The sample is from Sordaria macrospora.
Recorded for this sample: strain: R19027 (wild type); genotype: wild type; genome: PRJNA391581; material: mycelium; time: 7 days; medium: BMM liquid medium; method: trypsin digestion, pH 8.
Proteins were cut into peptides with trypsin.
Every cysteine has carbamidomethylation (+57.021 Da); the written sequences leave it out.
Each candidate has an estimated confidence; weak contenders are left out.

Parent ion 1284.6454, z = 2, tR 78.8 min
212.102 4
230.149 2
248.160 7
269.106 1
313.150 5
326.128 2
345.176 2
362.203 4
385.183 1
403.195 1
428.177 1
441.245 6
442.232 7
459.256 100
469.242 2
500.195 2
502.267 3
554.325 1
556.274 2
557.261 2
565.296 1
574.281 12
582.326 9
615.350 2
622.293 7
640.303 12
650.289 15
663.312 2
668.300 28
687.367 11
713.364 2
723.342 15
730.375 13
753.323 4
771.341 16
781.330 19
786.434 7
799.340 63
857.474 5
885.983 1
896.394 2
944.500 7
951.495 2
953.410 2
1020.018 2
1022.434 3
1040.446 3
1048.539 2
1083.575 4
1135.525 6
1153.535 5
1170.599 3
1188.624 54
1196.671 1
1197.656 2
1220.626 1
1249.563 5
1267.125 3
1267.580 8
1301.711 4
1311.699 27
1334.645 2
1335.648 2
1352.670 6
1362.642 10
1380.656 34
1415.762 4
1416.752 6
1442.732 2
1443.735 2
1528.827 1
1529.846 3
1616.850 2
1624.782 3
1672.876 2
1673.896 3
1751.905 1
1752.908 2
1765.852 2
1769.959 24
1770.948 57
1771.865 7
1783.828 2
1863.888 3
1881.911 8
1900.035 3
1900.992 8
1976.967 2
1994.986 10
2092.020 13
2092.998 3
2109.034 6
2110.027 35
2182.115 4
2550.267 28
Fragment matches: y2 +TK at 248.160, y3 +N at 362.203, y4 +P at 459.256, y5 +D at 574.281, y6 +L at 687.367, y7 +V at 786.434, y8 +A at 857.474, y9 +S at 944.500, y11 +PF at 1188.624, y12 +I at 1301.711, y13 +N at 1415.762, y14 +I at 1528.827, y16 +GS at 1672.876, y17 +P at 1769.959, y18 +M at 1900.992, y21 +SGH at 2182.115, b7 at 668.300, b8 +M at 799.340, b9 +P at 896.394, b10 +G at 953.410, b11 +S at 1040.446, b12 +I at 1153.535, b13 +N at 1267.580, b14 +I at 1380.656, b16 +PF at 1624.782, b19 +SAV at 1881.911, b20 +L at 1994.986, b21 +D at 2110.027, y2-H2O at 230.149, y3-NH3 at 345.176, y4-H2O at 441.245, y4-NH3 at 442.232, y5-H2O at 556.274, y5-NH3 at 557.261, y11-H2O at 1170.599, y17-H2O at 1751.905, y17-NH3 at 1752.908, b7-H2O at 650.289, b8-H2O at 781.330, b11-H2O at 1022.434, b12-H2O at 1135.525, b13-H2O at 1249.563, b14-H2O at 1362.642, b19-H2O at 1863.888, b20-H2O at 1976.967, b21-H2O at 2092.020, b21-NH3 at 2092.998, a7 at 640.303, a8 at 771.341, a14 at 1352.670, int(PN) at 212.102, int(HM) at 269.106, int(PNT) at 313.150, int(GHM) at 326.128, int(PFSA) at 403.195, int(DPNT) at 428.177, int(PGSIN) at 469.242, int(PFSAV) at 502.267, int(PGSINI) at 582.326, int(PFSAVL) at 615.350
Rank 1: EGLSSGHMPGSINIPFSAVLDPNTK
Est. probability: 99%
Lower-ranked matches: none
PTMs: none | Mass error: +2.8 ppm | Explained intensity: 74% | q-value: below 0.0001 | Protein match: Rhodanese domain-containing protein (SMACR_07393, A0A8S8ZGU9) | Residues: 233-257 | Precursor neutral mass: 2567.276 Da